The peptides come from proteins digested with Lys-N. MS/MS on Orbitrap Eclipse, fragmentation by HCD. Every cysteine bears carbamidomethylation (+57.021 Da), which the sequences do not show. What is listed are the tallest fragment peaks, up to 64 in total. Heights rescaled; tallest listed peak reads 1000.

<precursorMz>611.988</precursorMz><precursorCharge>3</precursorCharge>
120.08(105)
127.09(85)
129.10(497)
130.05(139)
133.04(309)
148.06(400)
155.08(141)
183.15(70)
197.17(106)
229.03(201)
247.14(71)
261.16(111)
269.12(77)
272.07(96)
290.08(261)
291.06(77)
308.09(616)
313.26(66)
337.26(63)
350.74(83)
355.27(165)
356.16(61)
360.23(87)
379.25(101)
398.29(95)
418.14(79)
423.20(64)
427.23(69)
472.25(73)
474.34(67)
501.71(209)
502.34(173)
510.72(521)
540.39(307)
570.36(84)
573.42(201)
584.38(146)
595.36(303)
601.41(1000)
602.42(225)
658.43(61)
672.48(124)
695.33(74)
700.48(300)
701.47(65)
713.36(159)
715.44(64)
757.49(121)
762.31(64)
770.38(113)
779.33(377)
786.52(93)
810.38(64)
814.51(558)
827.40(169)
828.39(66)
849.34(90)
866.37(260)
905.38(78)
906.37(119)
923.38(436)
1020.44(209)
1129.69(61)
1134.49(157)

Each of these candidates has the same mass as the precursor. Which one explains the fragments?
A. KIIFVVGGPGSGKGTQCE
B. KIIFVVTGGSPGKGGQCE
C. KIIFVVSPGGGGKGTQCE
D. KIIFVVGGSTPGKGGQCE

Candidate A. The number of matched b and y ions is 16 for A, 8 for B, 9 for C and 13 for D.

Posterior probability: 0.99
Matched peaks:
148.06,y1
308.09,y2
779.33,y7
866.37,y8
923.38,y9
1020.44,y10
510.72,y10^2
1134.49,y12
355.27,b3
502.34,b4
601.41,b5
700.48,b6
350.74,b6^2
757.49,b7
379.25,b7^2
814.51,b8
130.05,y1-18
290.08,y2-18
418.14,y3-18
762.31,y7-17
849.34,y8-17
905.38,y9-18
906.37,y9-17
501.71,y10-18^2
337.26,b3-18
584.38,b5-17
474.34,a4
672.48,a6
786.52,a8
127.09,int. GP-28
155.08,int. GP
247.14,int. FV
261.16,int. IF
269.12,int. GGPG
360.23,int. IFV
427.23,int. PGSGK
120.08,imm(F)
133.04,imm(C(cam))